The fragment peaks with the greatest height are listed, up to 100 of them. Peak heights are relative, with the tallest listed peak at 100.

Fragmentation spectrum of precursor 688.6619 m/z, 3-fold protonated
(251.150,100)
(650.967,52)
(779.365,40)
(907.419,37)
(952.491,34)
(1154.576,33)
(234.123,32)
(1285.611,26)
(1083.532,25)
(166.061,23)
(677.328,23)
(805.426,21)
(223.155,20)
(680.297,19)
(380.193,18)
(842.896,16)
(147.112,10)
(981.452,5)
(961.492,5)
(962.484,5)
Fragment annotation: 147.112 -> y1 +K; 677.328 -> y6; 805.426 -> y7 +K; 952.491 -> y8 +F; 1083.532 -> y9 +M; 1154.576 -> y10 +A; 1285.611 -> y11 +M; 842.896 -> y15(2+); 907.419 -> y16(2+) +E; 650.967 -> y17(3+) +H; 251.150 -> b2 +LH; 380.193 -> b3 +E; 680.297 -> b6 +GDQ; 779.365 -> b7 +V; 981.452 -> b9 +MA; 223.155 -> a2
Match: LHEGDQVMAMFKENMGVK
Conf.: confident, 99%
Molecular formula: C88H142N24O27S3 | Theoretical neutral mass: 2062.9638 Da | Precursor mass error: +0.0 ppm | Explained intensity: 88% | Cleavages seen: 11 of 17 | Neutral mass: 2062.964 Da

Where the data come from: organism=Pseudomonas putida KT2440. Digestion enzyme: trypsin. Note that the instrument was LTQ Orbitrap XL.